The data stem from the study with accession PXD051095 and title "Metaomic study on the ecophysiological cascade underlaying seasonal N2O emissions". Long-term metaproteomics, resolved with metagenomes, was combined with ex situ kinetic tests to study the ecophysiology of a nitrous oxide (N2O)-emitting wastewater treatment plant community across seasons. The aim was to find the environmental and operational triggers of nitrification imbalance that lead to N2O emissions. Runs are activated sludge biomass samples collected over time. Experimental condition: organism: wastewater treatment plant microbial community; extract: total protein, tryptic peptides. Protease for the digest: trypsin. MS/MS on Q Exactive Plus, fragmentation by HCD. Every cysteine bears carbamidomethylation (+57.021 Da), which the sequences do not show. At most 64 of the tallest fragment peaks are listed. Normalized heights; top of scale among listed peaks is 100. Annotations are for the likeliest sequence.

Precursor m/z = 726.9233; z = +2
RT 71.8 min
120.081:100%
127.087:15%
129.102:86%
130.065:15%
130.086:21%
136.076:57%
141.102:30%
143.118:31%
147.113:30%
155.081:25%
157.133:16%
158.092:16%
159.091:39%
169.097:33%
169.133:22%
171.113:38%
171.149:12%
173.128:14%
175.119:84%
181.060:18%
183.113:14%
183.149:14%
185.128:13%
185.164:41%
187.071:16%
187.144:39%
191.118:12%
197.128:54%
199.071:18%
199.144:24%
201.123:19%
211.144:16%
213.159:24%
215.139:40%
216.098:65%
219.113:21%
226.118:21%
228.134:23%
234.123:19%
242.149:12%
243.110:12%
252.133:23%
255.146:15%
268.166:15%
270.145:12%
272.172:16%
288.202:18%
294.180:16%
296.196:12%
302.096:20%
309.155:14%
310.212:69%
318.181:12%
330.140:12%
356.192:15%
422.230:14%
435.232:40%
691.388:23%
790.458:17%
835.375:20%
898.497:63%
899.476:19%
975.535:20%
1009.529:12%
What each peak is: 175.12 y_1 +R, 288.20 y_2 +L, 898.50 y_8, 215.14 b_2 +LT, 158.09 y_1-NH3, 1009.53 y_9-NH3, 197.13 b_2-H2O, 310.21 b_3-H2O, 187.14 a_2
Match: LTLVQPGEEVVLR
Posterior probability: 80%
Alternative assignments: none in contention
Measured neutral mass: 1451.832 Da